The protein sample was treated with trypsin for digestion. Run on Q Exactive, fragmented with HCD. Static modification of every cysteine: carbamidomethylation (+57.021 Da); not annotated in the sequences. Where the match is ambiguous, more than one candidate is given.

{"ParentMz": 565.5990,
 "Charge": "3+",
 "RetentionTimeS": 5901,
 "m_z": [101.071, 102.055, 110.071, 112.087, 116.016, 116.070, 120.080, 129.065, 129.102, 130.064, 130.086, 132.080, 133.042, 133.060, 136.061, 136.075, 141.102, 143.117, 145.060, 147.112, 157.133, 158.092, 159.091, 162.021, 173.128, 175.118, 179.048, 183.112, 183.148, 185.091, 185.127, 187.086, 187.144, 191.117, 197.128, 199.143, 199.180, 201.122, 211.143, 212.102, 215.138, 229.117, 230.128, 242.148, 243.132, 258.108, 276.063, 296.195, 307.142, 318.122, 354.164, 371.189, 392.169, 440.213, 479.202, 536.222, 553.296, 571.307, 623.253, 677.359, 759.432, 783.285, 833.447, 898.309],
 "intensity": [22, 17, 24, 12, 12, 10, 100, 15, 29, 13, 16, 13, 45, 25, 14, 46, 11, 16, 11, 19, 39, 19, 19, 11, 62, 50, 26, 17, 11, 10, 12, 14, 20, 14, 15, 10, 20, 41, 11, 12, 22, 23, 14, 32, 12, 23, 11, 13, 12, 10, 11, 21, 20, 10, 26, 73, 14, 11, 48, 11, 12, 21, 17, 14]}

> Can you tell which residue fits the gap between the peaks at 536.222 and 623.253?
Gap 87.031: serine (S), residue mass 87.032.

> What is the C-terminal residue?
Arginine, written R.

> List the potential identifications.
LSIQELLDCSGSGCR (0.99)

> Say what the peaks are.
m/z 101.071: immonium Q
m/z 102.055: immonium E
m/z 112.087: immonium R-NH3
m/z 133.042: immonium C(cam)
m/z 158.092: y1-NH3
m/z 173.128: a2
m/z 175.118: y1
m/z 183.112: b2-H2O
m/z 201.122: b2
m/z 296.195: b3-H2O
m/z 318.122: y2-NH3
m/z 371.189: IQE internal
m/z 392.169: y3
m/z 479.202: y4
m/z 536.222: y5
m/z 553.296: b5-H2O
m/z 571.307: b5
m/z 623.253: y6
m/z 783.285: y7
m/z 898.309: y8

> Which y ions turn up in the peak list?
y1, y3, y4, y5, y6, y7 and y8.